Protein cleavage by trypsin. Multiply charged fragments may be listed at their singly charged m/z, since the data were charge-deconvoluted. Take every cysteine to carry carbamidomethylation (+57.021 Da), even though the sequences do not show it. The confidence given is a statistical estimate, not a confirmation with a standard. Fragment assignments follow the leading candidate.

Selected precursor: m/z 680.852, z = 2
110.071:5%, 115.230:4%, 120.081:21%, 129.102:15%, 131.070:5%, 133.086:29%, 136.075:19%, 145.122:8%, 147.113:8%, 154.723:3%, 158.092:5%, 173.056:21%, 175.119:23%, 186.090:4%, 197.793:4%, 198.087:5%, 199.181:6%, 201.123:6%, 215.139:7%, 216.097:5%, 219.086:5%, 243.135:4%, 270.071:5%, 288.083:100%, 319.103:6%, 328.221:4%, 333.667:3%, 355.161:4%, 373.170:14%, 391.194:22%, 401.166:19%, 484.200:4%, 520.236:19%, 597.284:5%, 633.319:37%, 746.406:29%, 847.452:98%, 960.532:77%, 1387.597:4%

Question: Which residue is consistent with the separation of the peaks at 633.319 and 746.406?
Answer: It works out to 113.087, which fits leucine or isoleucine (L/I) (residue mass 113.084).

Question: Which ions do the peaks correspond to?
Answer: {"y(1) +R": 175.119, "y(3) +SE": 391.194, "y(4) +E": 520.236, "y(5) +L": 633.319, "y(6) +L": 746.406, "y(7) +T": 847.452, "y(8) +L": 960.532, "b(2) +DG": 173.056, "b(3) +D": 288.083, "b(4) +I": 401.166, "y(1)-NH3": 158.092, "b(3)-H2O": 270.071, "b(6)-H2O": 597.284, "a(4)": 373.170, "internal-LT": 215.139, "internal-LE": 243.135, "internal-ILT": 328.221}

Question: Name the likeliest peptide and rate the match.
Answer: DGDILTLLESER (confidence 99%)

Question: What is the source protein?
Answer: Small ribosomal subunit protein eS28 (RpS28, Q962Q2, Spodoptera frugiperda), residues 48 to 59; the same sequence is also encoded elsewhere (other genes: 1).